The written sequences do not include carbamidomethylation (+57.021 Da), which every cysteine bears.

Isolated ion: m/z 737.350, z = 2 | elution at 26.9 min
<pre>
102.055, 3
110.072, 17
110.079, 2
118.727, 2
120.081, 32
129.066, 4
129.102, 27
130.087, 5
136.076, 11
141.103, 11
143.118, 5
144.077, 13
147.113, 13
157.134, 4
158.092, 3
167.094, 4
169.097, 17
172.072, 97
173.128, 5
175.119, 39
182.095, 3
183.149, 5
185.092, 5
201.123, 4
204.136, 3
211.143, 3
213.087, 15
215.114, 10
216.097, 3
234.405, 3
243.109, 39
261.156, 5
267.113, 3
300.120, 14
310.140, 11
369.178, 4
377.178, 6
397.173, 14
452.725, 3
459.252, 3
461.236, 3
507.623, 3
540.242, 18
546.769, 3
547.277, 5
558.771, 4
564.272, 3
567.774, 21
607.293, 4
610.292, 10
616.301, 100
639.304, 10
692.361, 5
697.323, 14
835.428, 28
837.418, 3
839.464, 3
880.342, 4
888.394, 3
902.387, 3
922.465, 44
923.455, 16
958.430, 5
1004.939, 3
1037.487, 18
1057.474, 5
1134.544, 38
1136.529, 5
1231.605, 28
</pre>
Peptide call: (+43.01)-GAAPPDSPVVYSDR, probability 99%
Calculated mass: 1472.6896 Da; Share of listed intensity explained: 71%; From protein: LIM and cysteine-rich domains protein 1 (LMCD1, Q9NZU5); Protein positions: 248-261; Taxon: Homo sapiens; Observed mass: 1472.685 Da; Stretches of unproven order: G1-A2, P8-V9, S12-D13
Fragment ions:
136.08  immonium Y
141.10  internal AP-CO
144.08  a(2)
158.09  y(1)-NH3
169.10  internal AP
172.07  b(2)
175.12  y(1)
185.09  internal SP
213.09  internal PD
215.11  a(3)
243.11  b(3)
300.12  internal PDS
310.14  internal PPD
377.18  y(3)
397.17  internal PPDS
452.73  y(8)-H2O 2+
540.24  y(4)
558.77  y(10)-H2O 2+
567.77  y(10) 2+
607.29  y(11)-H2O 2+
616.30  y(11) 2+
639.30  y(5)
835.43  y(7)
922.47  y(8)
1037.49  y(9)
1134.54  y(10)
1231.61  y(11)

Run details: The sample is from Homo sapiens. The sample: material: lung tissue; clinical group: adjacent non-tumor lung; method: label-free LC-MS/MS, Q Exactive, basic reversed-phase fractionation; fraction: bRPLC fraction 02. Digestion protease: trypsin. Precursors were fragmented using HCD.